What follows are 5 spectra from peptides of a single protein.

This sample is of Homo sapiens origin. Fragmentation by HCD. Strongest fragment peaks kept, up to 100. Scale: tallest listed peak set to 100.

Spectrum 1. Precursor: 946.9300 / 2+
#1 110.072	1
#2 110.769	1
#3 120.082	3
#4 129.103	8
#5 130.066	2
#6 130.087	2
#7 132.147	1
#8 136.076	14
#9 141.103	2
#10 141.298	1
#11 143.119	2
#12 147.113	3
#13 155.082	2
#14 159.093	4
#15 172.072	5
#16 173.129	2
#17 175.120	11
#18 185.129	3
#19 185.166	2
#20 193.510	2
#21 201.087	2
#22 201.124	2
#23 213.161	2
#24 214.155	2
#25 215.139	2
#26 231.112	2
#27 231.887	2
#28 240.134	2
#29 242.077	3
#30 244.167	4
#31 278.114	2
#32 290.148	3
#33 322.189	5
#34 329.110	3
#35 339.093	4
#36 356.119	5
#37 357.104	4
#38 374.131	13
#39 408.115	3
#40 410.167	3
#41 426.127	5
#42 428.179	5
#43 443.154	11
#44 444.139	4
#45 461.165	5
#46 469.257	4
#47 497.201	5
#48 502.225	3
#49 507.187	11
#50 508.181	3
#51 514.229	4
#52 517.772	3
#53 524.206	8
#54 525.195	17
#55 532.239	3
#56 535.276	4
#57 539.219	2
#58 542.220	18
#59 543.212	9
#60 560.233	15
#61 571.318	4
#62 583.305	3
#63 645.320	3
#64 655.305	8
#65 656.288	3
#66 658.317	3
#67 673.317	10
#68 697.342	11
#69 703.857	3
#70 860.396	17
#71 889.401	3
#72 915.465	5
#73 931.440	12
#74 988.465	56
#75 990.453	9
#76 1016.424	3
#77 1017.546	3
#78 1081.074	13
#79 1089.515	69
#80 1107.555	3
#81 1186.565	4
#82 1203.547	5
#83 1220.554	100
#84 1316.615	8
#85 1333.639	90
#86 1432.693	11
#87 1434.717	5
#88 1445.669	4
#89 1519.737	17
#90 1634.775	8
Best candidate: NGSDSVIMTGAYNNFFR (near certain, 99%)
Annotated peaks:
- imm F, 120.08
- imm Y, 136.08
- b2, 172.07
- y1, 175.12
- int VI-CO, 185.17
- int VI, 213.16
- a3, 231.11
- b3-NH3, 242.08
- int YN, 278.11
- y2, 322.19
- b4-H2O, 356.12
- b4-NH3, 357.10
- b4, 374.13
- b5-H2O, 443.15
- b5-NH3, 444.14
- b5, 461.17
- y3, 469.26
- a6, 532.24
- b6-H2O, 542.22
- b6-NH3, 543.21
- b6, 560.23
- y4, 583.31
- a7, 645.32
- b7-H2O, 655.31
- b7-NH3, 656.29
- y11-H2O(2+), 658.32
- b7, 673.32
- y5, 697.34
- y7, 931.44
- y8, 988.47
- y9, 1089.52
- y10, 1220.55
- y11-NH3, 1316.62
- y11, 1333.64
- y12, 1432.69
- y13, 1519.74
- y14, 1634.78

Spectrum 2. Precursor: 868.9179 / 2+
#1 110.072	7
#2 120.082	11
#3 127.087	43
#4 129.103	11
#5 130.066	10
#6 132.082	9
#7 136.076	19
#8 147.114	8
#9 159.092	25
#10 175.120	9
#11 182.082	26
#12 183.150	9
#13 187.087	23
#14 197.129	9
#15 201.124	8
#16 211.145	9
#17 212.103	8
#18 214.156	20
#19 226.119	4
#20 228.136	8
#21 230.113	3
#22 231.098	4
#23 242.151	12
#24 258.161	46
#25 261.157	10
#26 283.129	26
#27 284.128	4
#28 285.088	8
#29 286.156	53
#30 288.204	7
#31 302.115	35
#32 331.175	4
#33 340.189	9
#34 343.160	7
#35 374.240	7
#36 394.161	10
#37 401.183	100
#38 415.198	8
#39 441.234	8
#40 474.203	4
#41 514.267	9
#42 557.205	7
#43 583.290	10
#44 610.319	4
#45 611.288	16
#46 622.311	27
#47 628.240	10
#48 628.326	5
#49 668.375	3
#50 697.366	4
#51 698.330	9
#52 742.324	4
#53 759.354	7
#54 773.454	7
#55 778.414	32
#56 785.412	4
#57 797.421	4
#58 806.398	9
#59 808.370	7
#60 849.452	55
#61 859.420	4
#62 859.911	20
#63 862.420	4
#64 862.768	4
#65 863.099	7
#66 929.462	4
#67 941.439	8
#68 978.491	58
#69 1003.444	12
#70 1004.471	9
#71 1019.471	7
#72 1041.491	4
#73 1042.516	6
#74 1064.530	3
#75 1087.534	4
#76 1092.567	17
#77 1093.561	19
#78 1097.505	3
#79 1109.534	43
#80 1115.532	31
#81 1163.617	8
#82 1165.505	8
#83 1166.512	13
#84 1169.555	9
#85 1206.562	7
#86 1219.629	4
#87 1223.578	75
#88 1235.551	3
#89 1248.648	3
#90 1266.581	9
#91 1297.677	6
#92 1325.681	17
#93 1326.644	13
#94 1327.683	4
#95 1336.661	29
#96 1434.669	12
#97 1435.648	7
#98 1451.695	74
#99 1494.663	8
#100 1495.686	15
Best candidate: VWDLNMEARPIETY (near certain, 99%)
Annotated peaks:
- imm Y, 136.08
- imm W, 159.09
- y1, 182.08
- int PI-CO, 183.15
- int PI, 211.15
- int LN, 228.14
- int ET, 231.10
- a2, 258.16
- y2, 283.13
- b2, 286.16
- int WD, 302.12
- int PIE, 340.19
- int DLN, 343.16
- y3-H2O, 394.16
- b3, 401.18
- int WDL, 415.20
- int PIET, 441.23
- int DLNM, 474.20
- b4, 514.27
- b5-NH3, 611.29
- y5, 622.31
- b6-NH3, 742.32
- b6, 759.35
- y6, 778.41
- y7, 849.45
- precursor-H2O(2+), 859.91
- y8, 978.49
- a9, 1087.53
- y9, 1109.53
- b9, 1115.53
- y10-NH3, 1206.56
- y10, 1223.58
- a11, 1297.68
- b11, 1325.68
- y11, 1336.66
- y12-NH3, 1434.67
- y12, 1451.70

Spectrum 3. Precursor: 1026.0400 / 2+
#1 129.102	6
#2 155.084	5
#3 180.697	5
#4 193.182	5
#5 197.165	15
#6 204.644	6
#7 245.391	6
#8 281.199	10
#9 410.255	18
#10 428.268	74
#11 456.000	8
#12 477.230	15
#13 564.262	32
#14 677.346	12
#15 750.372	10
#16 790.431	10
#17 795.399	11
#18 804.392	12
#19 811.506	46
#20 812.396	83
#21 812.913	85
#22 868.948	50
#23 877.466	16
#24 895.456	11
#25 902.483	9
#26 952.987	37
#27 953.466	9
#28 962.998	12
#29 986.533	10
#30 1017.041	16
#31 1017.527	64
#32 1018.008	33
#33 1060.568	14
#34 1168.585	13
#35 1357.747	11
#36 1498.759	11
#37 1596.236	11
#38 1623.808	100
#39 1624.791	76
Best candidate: KWLPQQNAAHSLLSTNDK (near certain, 99%)
Annotated peaks:
- y1-H2O, 129.10
- b3-H2O, 410.26
- b3, 428.27
- y4, 477.23
- y5, 564.26
- y6, 677.35
- y7, 790.43
- y16(2+), 868.95
- y8, 877.47
- b17(2+), 952.99
- y17-NH3(2+), 953.47
- precursor-H2O(2+), 1017.04
- precursor-NH3(2+), 1017.53
- y15, 1623.81

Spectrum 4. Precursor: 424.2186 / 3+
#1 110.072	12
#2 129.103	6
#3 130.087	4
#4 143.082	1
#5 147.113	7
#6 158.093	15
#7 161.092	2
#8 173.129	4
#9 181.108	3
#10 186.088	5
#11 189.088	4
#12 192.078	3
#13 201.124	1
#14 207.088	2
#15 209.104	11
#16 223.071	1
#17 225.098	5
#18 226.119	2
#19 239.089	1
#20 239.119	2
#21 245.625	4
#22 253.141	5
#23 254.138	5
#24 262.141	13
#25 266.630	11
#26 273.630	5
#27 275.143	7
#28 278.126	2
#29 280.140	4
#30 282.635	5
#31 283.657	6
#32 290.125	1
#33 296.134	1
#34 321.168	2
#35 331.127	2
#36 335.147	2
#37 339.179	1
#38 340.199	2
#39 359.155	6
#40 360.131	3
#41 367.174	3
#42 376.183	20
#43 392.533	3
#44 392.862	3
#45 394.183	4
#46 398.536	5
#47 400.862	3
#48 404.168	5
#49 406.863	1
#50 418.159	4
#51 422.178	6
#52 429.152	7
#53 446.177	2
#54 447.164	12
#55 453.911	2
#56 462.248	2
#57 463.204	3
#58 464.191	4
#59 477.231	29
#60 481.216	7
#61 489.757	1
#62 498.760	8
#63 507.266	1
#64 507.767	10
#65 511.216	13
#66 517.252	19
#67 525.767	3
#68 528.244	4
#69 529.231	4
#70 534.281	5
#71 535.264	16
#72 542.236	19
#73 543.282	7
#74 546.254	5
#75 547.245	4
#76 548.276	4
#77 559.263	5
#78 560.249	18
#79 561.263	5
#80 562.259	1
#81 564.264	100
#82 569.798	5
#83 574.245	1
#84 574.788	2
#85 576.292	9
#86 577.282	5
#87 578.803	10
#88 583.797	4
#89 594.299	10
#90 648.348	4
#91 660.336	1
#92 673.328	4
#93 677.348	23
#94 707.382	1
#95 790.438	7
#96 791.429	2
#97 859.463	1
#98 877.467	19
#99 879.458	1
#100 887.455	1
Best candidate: NAAHSLLSTNDK (near certain, 99%)
Annotated peaks:
- imm H, 110.07
- y1-H2O, 129.10
- y1-NH3, 130.09
- int AA, 143.08
- y1, 147.11
- a2, 158.09
- int ST-CO, 161.09
- int SL-CO, 173.13
- int AH-CO, 181.11
- b2, 186.09
- int ST, 189.09
- int SL, 201.12
- int HS-H2O, 207.09
- int AH, 209.10
- int HS, 225.10
- y4(2+), 239.12
- y2, 262.14
- y5-H2O(2+), 273.63
- int AHS-H2O, 278.13
- int AAH, 280.14
- y5(2+), 282.64
- int AHS, 296.13
- int TND, 331.13
- y6(2+), 339.18
- y3-NH3, 359.16
- int AAHS, 367.17
- y3, 376.18
- b4, 394.18
- int STND, 418.16
- b5-H2O, 463.20
- b5-NH3, 464.19
- y4, 477.23
- b5, 481.22
- y9-H2O(2+), 498.76
- y9(2+), 507.77
- y10-H2O(2+), 534.28
- y10(2+), 543.28
- y5-H2O, 546.25
- y5-NH3, 547.25
- y5, 564.26
- y11-H2O(2+), 569.80
- b6-H2O, 576.29
- b6-NH3, 577.28
- y11(2+), 578.80
- b6, 594.30
- y6, 677.35
- b7, 707.38
- y7, 790.44
- y8-H2O, 859.46
- y8, 877.47

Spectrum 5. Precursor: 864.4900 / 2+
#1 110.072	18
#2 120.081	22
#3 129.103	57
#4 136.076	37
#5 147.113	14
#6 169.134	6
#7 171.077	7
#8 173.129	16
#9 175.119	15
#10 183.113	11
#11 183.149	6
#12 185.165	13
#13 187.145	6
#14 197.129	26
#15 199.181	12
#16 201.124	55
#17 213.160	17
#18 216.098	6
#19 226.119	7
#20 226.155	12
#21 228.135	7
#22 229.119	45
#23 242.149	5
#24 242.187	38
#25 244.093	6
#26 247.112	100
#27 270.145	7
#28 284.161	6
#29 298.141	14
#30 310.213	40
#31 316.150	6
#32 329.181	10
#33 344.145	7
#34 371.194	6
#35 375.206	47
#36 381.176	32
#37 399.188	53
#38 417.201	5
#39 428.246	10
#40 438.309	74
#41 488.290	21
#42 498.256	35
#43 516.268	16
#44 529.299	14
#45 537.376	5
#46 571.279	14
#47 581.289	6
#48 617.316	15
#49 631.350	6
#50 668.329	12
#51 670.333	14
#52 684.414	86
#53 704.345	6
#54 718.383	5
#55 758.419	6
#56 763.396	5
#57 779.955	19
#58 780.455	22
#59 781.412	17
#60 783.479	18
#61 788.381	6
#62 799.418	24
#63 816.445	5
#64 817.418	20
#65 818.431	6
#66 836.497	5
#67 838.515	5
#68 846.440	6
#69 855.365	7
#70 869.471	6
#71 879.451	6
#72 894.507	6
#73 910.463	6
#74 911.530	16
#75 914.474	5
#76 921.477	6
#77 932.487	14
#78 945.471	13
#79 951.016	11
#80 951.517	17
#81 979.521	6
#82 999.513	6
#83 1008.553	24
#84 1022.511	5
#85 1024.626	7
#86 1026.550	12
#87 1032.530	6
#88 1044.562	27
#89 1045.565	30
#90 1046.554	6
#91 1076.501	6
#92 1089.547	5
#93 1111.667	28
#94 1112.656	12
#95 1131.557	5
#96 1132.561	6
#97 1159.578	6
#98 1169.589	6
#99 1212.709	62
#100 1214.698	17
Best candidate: DLSTVTSLQVPVLKPM (near certain, 99%)
Annotated peaks:
- int VP-CO, 169.13
- int VL-CO, 185.17
- int VP, 197.13
- a2, 201.12
- int VL, 213.16
- int KP, 226.16
- int QV, 228.14
- b2, 229.12
- int LQ, 242.15
- int LK, 242.19
- y2, 247.11
- b3-H2O, 298.14
- int PVL, 310.21
- b3, 316.15
- int SLQ, 329.18
- y3, 375.21
- b4-H2O, 399.19
- b4, 417.20
- int PVLK, 438.31
- y4, 488.29
- b5-H2O, 498.26
- b5, 516.27
- b6, 617.32
- y6, 684.41
- b7, 704.35
- y7, 783.48
- b8-H2O, 799.42
- y8-NH3, 894.51
- y8, 911.53
- y9, 1024.63
- b10-H2O, 1026.55
- b10, 1044.56
- b10 M+1, 1045.57
- y10, 1111.67
- y11, 1212.71

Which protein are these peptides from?
Serine/threonine-protein phosphatase 2A 55 kDa regulatory subunit B gamma isoform (PPP2R2C, Q9Y2T4).

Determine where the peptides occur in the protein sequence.
KWLPQQNAAHSLLSTNDK (96-113), NAAHSLLSTNDK (102-113), DLSTVTSLQVPVLKPM (141-156), VWDLNMEARPIETY (306-319), NGSDSVIMTGAYNNFFR (347-363).

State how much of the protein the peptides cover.
Coverage by residue: 65 of 447 (15%).